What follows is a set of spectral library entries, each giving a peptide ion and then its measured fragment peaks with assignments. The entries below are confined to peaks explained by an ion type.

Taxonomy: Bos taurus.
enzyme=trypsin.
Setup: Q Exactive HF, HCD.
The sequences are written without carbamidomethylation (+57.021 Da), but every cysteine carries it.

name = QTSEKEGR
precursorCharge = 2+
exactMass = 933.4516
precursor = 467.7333
158.0927 (16) <y1-NH3>
175.1190 (62) <y1>
232.1405 (68) <y2>
574.2942 (21) <b5>
703.3383 (22) <b6>
705.3398 (100) <y6>
Confidence: 90%

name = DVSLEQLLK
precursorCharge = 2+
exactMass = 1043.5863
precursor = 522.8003
129.1013 (9) <y1-H2O>
147.1130 (20) <y1>
187.1075 (100) <a2>
215.1023 (16) <b2>
458.2229 (9) <int SLEQ>
630.3796 (16) <y5>
743.4698 (10) <y6>
830.4960 (37) <y7>
Confidence: 99%